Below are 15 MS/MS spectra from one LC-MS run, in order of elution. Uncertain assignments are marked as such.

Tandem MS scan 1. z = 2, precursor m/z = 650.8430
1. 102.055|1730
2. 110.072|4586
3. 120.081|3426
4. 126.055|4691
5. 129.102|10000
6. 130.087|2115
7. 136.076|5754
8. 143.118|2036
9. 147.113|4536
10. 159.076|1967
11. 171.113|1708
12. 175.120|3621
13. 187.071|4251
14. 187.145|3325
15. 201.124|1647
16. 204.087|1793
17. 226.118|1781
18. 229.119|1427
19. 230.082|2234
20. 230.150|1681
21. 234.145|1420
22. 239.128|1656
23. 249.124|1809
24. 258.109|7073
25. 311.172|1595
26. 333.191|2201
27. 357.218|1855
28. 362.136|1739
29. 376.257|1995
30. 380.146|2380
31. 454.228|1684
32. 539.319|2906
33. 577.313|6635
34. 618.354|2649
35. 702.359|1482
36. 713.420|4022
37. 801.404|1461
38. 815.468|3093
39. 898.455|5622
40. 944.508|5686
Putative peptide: ADAVEYLYTKK (prob. 0.99)
What each peak is: imm E = 102.055, y1-H2O = 129.102, y1-NH3 = 130.087, imm Y = 136.076, y1 = 147.113, a2 = 159.076, b2 = 187.071, b3 = 258.109, y3 = 376.257, y4 = 539.319, y6 = 815.468, y7 = 944.508

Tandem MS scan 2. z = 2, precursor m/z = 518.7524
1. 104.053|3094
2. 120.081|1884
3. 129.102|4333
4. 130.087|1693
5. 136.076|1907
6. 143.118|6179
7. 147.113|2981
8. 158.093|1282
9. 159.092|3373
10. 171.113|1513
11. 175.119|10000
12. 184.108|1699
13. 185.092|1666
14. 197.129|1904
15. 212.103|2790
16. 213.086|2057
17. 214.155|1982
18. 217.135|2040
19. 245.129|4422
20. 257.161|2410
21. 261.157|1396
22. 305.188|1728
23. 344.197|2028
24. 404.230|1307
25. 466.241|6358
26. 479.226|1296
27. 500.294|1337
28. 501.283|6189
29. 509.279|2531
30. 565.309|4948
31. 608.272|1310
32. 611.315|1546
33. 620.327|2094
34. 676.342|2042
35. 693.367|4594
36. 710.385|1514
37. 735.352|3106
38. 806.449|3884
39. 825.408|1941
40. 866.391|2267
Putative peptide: QLWESMNK via the M+1 peak (prob. 0.80)
What each peak is: imm M = 104.053, y1-H2O = 129.102, y1-NH3 = 130.087, y1 = 147.113, imm W = 159.092, a2 = 214.155, y2 = 261.157, y4 = 479.226, y5 = 608.272

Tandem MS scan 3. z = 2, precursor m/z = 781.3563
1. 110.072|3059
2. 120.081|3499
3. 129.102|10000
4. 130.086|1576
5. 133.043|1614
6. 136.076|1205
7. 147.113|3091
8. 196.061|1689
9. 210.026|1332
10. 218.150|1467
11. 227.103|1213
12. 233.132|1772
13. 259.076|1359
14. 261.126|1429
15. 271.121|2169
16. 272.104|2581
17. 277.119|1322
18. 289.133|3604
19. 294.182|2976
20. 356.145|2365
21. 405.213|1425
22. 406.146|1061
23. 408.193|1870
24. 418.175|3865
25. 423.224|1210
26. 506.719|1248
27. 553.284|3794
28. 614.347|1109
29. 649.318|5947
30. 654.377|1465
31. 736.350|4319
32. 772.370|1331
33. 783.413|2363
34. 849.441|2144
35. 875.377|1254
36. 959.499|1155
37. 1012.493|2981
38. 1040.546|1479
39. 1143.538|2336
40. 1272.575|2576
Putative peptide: C(cam)KEMYLSPEEFK via the M+1 peak (prob. 0.99)
What each peak is: imm F = 120.081, y1-H2O = 129.102, y1-NH3 = 130.086, a1 = 133.043, imm Y = 136.076, y1 = 147.113, PE internal = 227.103, b2-H2O = 271.121, b2-NH3 = 272.104, EF internal = 277.119, b2 = 289.133, y2 = 294.182, PEE internal = 356.145, y3-H2O = 405.213, MYL internal = 408.193, b3 = 418.175, y3 = 423.224, y5 = 649.318, y6 = 736.350, y7 = 849.441, y8 = 1012.493, y9 = 1143.538, y10 = 1272.575

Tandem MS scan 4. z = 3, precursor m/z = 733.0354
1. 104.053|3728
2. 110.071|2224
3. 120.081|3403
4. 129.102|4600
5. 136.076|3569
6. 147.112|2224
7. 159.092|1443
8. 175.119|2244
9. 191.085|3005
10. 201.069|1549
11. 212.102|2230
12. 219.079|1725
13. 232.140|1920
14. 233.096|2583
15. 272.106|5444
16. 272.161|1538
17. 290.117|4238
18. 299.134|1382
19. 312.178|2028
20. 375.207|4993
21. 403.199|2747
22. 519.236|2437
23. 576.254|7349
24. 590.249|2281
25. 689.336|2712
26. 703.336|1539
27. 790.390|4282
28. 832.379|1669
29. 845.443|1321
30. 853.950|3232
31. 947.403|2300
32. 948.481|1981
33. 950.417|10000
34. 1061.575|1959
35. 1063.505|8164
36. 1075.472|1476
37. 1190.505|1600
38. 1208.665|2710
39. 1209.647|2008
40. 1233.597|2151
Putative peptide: HKNLLLSVTDGADELDENGR via the M+1 peak (prob. 0.85)
What each peak is: imm H = 110.071, y1 = 175.119, y2 = 232.140, y5 = 590.249, y6 = 703.336, y7 = 832.379, y8 = 947.403, y10 = 1075.472, y11 = 1190.505

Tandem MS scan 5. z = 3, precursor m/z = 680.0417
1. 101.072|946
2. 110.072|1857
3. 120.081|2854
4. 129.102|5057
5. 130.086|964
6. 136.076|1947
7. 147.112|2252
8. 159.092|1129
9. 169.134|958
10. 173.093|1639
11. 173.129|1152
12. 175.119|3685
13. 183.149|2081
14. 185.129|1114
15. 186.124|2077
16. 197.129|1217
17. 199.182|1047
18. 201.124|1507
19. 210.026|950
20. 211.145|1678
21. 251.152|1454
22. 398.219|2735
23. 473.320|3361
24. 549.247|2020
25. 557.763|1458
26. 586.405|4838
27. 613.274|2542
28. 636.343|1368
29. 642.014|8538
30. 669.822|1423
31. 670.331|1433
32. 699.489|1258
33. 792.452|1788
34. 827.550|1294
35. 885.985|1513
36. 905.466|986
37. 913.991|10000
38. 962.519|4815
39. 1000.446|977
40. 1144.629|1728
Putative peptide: LPGGELRQDEDQILGLKR via the M+1 peak (prob. 0.90)
What each peak is: imm Q = 101.072, y1 = 175.119, a2 = 183.149, b2 = 211.145, y4 = 473.320, y5 = 586.405, y17+++ = 642.014, b12++ = 669.822, y6 = 699.489, y13++ = 792.452, y7 = 827.550, y16++ = 913.991, y17++ = 962.519

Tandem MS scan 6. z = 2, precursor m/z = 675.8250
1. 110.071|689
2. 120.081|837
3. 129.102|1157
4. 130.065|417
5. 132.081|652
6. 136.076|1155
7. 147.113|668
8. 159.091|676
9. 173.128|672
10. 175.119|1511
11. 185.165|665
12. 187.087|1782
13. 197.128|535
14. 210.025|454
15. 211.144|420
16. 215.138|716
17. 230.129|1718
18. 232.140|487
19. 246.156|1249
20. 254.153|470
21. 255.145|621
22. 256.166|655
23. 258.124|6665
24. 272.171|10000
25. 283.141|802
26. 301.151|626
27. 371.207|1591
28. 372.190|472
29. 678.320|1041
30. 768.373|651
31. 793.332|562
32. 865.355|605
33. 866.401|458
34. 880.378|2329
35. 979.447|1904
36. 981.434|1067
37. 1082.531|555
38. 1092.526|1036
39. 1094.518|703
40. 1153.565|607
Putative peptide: AWLVSDYQDPR via the M+1 peak (prob. 0.99)
What each peak is: imm Y = 136.076, imm W = 159.091, y1 = 175.119, a2 = 230.129, y2-NH3 = 255.145, b2 = 258.124, y2 = 272.171, b3 = 371.207, y5 = 678.320, y7 = 880.378, y8 = 979.447, y9 = 1092.526

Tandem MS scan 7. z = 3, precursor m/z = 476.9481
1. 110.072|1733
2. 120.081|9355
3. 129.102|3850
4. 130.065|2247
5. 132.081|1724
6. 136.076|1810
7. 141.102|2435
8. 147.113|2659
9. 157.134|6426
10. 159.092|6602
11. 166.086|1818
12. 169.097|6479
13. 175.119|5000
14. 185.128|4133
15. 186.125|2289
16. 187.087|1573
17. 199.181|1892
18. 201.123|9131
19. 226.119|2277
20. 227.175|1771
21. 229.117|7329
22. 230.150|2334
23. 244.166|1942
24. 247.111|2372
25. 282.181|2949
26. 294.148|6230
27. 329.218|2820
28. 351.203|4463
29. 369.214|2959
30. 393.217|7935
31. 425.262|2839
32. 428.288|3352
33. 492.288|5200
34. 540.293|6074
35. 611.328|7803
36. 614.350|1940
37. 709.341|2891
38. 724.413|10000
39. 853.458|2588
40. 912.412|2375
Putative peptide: LAPALSLGNVVVM(ox)K via the M+1 peak (prob. 0.90)
What each peak is: y1-H2O = 129.102, y1 = 147.113, a2 = 157.134, b2 = 185.128, y2-CH4SO = 230.150, b3 = 282.181, y2 = 294.148, y3-CH4SO = 329.218, PALS internal = 369.214, y3 = 393.217, y4-CH4SO = 428.288, y4 = 492.288

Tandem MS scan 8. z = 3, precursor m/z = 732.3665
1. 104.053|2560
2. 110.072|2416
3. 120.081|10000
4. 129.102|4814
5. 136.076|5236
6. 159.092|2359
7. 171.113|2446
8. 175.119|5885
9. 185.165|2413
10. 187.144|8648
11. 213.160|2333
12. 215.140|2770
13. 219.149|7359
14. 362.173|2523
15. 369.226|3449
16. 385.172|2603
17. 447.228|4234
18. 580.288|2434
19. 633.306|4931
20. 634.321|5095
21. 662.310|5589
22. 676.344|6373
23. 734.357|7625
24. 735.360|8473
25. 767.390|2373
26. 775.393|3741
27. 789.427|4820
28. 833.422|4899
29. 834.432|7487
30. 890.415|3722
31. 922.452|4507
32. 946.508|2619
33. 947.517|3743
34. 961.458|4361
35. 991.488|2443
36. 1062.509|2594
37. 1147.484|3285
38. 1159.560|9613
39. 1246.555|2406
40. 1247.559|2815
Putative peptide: unknown

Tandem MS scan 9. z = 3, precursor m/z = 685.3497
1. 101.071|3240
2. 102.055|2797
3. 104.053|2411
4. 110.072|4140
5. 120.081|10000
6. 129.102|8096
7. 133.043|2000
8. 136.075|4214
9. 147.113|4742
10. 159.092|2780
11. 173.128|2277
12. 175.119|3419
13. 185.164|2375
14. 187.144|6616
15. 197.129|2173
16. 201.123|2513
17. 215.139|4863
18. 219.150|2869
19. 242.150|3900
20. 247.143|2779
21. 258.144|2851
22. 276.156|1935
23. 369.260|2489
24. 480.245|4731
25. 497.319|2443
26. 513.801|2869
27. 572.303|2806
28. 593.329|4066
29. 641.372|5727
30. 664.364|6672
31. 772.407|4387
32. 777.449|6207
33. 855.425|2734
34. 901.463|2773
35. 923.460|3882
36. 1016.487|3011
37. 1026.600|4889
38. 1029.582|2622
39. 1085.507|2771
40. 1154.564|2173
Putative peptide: RLVQSGMEDC(cam)VLALGFEK via the M+2 peak (prob. 0.99)
What each peak is: imm Q = 101.071, imm E = 102.055, imm M = 104.053, imm F = 120.081, y1-H2O = 129.102, imm C(cam) = 133.043, y1 = 147.113, ALG internal = 242.150, y2-H2O = 258.144, y2 = 276.156, b3 = 369.260, y4 = 480.245, b4 = 497.319, y5 = 593.329, b6 = 641.372, y6 = 664.364, b7 = 772.407, y7 = 777.449, b8 = 901.463, b9 = 1016.487

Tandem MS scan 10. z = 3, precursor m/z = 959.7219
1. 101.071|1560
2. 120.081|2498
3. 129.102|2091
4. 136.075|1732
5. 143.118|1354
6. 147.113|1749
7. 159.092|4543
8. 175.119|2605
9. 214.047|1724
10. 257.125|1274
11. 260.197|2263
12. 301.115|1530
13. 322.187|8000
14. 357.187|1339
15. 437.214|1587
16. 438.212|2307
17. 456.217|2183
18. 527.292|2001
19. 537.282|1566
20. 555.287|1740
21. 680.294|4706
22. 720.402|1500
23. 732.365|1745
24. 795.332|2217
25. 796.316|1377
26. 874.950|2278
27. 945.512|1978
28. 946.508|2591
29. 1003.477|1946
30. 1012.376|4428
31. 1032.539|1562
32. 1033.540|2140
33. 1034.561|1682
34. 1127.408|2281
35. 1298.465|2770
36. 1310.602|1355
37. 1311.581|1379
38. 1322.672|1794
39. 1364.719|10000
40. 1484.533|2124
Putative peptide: FSQQQLIDC(cam)SWGEGNN(deam)GC(cam)DGGEDFR (prob. 0.90)
What each peak is: imm Q = 101.071, imm F = 120.081, imm W = 159.092, y1 = 175.119, QQ internal = 257.125, EGN internal = 301.115, y2 = 322.187, y3 = 437.214, y6 = 680.294, b6 = 732.365, y7 = 795.332, y9 = 1012.376, y10 = 1127.408, y12 = 1298.465, y14 = 1484.533

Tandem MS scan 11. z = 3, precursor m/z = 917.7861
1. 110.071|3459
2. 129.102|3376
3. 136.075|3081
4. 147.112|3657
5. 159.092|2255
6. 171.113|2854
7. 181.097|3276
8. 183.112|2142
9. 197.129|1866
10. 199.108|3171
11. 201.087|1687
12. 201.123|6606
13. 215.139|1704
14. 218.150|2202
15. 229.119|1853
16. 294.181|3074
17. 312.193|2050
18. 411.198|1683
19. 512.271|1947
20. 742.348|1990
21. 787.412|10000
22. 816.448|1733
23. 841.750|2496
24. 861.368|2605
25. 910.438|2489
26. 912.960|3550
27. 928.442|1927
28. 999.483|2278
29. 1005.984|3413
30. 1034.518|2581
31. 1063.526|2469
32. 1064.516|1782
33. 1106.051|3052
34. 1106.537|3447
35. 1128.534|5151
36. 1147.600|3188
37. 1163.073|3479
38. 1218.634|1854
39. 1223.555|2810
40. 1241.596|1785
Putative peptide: EVPTLAEGEGPSVEHALSMSPTEALAK via the M+1 peak (prob. 0.90)
What each peak is: imm H = 110.071, y1-H2O = 129.102, y1 = 147.112, a2 = 201.123, y2 = 218.150, b2 = 229.119, PTL-H2O internal = 294.181, PTL internal = 312.193, PTLAE internal = 512.271, y8 = 816.448, y18++ = 912.960, y20++ = 1005.984, y10 = 1034.518, y11 = 1147.600, y12 = 1218.634

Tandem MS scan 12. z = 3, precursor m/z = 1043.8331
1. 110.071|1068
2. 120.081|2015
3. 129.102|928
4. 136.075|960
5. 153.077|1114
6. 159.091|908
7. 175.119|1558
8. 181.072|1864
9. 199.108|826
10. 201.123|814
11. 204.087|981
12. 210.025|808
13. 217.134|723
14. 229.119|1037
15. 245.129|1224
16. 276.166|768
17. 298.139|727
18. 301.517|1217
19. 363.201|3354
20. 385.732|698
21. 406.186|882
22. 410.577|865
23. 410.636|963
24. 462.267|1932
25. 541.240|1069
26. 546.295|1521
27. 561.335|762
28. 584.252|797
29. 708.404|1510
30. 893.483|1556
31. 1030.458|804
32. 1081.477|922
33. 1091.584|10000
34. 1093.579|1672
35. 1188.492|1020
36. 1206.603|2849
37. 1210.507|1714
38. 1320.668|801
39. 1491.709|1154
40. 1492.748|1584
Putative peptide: (carb)-HPQPSFGTDAEIDSLGDLDPTGQFVVSTR (prob. 0.35)
What each peak is: imm H = 110.071, imm F = 120.081, a1 = 153.077, y1 = 175.119, b1 = 181.072, PT internal = 199.108, SL internal = 201.123, ID internal = 229.119, y2 = 276.166, y3 = 363.201, b3 = 406.186, y4 = 462.267, b10++ = 541.240, y10++ = 546.295, y5 = 561.335, y6 = 708.404, y8 = 893.483, b10 = 1081.477, y10 = 1091.584, y11 = 1206.603, b11 = 1210.507

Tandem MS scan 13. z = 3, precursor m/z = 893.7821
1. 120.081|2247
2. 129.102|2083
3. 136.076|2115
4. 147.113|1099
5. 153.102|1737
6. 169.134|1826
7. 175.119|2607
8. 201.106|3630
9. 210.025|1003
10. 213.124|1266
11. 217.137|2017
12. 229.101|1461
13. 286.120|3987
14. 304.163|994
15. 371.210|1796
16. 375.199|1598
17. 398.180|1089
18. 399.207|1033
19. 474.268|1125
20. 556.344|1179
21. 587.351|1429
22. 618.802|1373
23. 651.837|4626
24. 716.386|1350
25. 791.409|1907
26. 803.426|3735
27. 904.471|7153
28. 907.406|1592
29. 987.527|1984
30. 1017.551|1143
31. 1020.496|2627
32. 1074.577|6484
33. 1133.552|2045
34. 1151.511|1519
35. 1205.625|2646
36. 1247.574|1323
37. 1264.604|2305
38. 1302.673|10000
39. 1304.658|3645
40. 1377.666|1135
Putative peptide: no confident match

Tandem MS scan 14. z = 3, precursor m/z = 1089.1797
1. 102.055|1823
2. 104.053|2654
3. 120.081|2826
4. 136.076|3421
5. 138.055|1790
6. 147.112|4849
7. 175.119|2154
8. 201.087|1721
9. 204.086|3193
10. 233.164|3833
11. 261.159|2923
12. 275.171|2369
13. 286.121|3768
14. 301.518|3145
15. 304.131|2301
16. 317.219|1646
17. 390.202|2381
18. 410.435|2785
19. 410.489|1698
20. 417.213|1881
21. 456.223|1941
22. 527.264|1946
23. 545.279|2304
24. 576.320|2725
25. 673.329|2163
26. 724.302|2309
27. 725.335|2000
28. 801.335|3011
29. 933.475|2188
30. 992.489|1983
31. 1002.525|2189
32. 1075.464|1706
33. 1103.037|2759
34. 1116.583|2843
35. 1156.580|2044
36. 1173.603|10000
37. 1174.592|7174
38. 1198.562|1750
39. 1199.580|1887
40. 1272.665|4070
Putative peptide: ATMLGAQGSEEDQEATEMLVGNAQNLMQAVK via the M+1 peak (prob. 0.90)
What each peak is: imm E = 102.055, imm M = 104.053, y1 = 147.112, EA internal = 201.087, b3-H2O = 286.121, b3 = 304.131, y3 = 317.219, b4 = 417.213, b5-H2O = 456.223, b6-H2O = 527.264, b6 = 545.279, y5 = 576.320, b7 = 673.329, y9 = 1002.525, b11 = 1075.464, y10 = 1116.583, y11-NH3 = 1156.580, y11 = 1173.603, y12 = 1272.665

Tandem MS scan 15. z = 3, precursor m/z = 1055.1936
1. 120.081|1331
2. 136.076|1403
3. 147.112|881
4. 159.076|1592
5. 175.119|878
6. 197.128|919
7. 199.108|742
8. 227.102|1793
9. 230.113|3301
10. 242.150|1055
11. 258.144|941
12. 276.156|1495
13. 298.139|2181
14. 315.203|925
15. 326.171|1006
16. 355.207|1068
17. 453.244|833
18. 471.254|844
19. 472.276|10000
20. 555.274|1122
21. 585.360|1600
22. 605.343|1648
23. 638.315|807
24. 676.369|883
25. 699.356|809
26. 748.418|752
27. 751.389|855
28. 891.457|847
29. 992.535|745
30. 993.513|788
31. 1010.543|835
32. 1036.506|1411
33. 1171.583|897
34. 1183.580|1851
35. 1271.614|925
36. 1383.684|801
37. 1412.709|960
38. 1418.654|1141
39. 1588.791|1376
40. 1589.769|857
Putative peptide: none found

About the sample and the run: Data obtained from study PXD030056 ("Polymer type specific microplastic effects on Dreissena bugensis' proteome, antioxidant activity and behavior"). Species sampled: Dreissena rostriformis bugensis. The sample: material: digestive gland. The protease here was trypsin. Instrument: Q Exactive HF-X.